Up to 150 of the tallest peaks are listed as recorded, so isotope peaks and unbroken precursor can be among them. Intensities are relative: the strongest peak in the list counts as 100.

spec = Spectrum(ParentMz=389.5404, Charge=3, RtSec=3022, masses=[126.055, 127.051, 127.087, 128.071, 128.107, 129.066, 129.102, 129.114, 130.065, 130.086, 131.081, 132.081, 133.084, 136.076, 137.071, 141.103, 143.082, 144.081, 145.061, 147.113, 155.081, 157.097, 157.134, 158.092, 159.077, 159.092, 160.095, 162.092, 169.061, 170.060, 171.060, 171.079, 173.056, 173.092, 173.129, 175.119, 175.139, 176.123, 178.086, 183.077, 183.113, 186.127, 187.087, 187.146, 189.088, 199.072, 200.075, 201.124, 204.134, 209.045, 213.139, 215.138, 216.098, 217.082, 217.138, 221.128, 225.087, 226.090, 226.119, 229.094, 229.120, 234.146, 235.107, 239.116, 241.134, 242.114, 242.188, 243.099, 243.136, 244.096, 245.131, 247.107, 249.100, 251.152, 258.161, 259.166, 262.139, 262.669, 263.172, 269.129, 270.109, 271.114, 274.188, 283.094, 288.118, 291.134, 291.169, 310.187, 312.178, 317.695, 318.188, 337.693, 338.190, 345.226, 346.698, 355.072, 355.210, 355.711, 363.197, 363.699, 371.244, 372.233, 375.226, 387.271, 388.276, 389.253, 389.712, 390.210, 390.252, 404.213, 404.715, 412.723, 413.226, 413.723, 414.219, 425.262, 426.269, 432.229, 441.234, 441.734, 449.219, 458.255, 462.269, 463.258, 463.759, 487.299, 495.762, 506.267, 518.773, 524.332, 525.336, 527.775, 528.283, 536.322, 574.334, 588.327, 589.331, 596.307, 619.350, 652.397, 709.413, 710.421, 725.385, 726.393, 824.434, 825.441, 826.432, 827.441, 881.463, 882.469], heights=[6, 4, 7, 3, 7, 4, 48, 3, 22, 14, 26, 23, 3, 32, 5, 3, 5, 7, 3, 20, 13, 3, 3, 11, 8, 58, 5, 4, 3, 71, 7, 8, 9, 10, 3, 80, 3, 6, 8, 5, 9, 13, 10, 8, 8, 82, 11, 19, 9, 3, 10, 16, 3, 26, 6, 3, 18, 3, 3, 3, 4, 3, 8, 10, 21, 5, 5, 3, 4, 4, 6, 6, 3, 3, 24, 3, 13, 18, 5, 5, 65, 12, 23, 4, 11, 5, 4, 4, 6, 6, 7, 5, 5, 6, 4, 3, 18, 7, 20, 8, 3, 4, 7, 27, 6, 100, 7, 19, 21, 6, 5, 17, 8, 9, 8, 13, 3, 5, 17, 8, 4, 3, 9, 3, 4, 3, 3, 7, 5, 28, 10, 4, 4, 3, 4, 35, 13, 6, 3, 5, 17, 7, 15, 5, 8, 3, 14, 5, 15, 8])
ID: WVGNGEHIVR (confidence 99%)
Molecular formula: C52H79N17O14; Calculated monoisotopic mass: 1165.5992 Da; Bonds covered: 6 of 9; Source protein: Uncharacterized protein (A0A8R1WFA7); Residues: 85-94; Specificity: one end was not made by the enzyme
Annotated peaks:
* 129.11 = Imm-R
* 158.09 = y1-NH3
* 159.09 = Imm-W
* 160.10 = Imm-W iso1
* 175.12 = y1
* 176.12 = y1 iso1
* 229.09 = internal GNG
* 258.16 = a2
* 259.17 = a2 iso1
* 262.67 = y4(2+)
* 263.17 = y4(2+) iso1
* 274.19 = y2
* 318.19 = y5-H2O(2+)
* 346.70 = y6-H2O(2+)
* 387.27 = y3
* 388.28 = y3 iso1
* 404.21 = y7-NH3(2+)
* 404.72 = y7-NH3(2+) iso1
* 412.72 = y7(2+)
* 413.23 = y7(2+) iso1
* 432.23 = y8-H2O(2+)
* 441.23 = y8(2+)
* 441.73 = y8(2+) iso1
* 524.33 = y4
* 525.34 = y4 iso1
* 824.43 = y7
* 825.44 = y7 iso1
* 881.46 = y8
* 882.47 = y8 iso1

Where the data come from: Source organism: Bombyx mori. Conditions of this sample: material: whole animal; time: egg, freshly laid (white); stage: egg. Digestion: trypsin. Measured on Orbitrap Exploris 480 (HCD).